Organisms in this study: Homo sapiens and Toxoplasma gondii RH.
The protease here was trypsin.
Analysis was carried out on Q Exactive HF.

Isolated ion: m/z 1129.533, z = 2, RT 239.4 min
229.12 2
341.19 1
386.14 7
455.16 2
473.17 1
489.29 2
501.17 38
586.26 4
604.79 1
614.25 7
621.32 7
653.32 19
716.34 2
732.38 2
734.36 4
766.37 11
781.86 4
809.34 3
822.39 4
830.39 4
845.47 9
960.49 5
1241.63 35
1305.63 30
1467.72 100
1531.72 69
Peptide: C[Pyro-carbamidomethyl]ELDLLPEPTM[Oxidation]DLNEWKR
Confidence: likely, 70%
Assigned peaks:
| m/z | ion |
|---|---|
| 1467.72 | y12-CH4SO+ |
| 1531.72 | y12+ |
| 501.17 | b4+ |
| 1241.63 | y10-CH4SO+ |
| 1305.63 | y10+ |
| 653.32 | y10++ |
| 766.37 | y12++ |
| 845.47 | y6+ |
| 386.14 | b3+ |
| 614.25 | b5+ |
| 621.32 | y10-CH4SO++ |
| 960.49 | y7+ |
| 734.36 | y12-CH4SO++ |
| 586.26 | a5+ |
| 229.12 | internal LD |
| 732.38 | y5+ |
| 489.29 | y3+ |
| 473.17 | a4+ |
| 604.79 | y9++ |